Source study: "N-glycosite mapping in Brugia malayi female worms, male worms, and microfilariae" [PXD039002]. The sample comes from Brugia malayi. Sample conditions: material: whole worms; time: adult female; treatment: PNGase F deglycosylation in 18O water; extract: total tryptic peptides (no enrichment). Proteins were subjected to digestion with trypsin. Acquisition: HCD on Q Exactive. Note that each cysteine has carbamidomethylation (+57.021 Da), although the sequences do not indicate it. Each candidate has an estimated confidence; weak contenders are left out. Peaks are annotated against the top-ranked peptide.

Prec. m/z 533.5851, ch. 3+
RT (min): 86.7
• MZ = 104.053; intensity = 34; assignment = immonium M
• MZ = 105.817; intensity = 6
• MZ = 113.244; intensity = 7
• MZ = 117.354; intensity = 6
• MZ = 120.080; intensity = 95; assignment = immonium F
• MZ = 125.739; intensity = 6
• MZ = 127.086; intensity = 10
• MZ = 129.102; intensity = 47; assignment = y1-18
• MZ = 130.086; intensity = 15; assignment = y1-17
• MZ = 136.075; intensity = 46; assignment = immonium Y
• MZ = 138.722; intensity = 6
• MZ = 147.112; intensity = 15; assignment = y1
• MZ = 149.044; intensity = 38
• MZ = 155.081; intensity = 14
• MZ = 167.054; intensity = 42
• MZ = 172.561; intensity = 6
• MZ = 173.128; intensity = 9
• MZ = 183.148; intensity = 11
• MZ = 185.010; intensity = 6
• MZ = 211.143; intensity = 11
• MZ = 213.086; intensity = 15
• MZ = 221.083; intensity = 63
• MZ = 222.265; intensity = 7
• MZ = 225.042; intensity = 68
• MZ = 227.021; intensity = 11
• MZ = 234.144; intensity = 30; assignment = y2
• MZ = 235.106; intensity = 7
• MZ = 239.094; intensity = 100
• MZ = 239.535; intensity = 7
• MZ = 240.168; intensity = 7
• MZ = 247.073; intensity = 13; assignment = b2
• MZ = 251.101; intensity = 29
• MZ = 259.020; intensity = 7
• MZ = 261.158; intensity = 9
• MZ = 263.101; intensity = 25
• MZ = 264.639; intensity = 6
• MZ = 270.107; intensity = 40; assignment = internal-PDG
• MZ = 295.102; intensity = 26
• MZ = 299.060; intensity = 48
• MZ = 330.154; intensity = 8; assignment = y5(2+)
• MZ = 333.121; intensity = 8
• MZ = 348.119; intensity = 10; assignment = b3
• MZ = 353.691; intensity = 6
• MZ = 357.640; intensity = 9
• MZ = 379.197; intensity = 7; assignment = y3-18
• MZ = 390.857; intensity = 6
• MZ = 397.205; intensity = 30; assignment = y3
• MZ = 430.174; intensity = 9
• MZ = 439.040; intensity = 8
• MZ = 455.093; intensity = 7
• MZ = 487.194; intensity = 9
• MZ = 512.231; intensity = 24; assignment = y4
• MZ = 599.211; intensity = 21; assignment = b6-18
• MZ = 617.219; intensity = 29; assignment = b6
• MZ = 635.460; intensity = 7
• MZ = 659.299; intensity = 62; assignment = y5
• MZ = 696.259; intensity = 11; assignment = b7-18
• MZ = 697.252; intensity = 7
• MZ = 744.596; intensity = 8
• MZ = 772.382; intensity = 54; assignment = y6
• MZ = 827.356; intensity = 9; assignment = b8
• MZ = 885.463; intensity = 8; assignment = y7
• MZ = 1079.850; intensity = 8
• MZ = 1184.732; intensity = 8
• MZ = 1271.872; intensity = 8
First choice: MDTPDGPILFDYSK, firm, 99%
Molecular formula: C72H107N15O24S
Calculated mass: 1597.7334 Da
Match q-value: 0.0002
Protein: Glucose-6-phosphate isomerase (bma-gpi-1, A0A0I9NC48)
Residues whose order the peaks leave open: M1-D2, P4-G6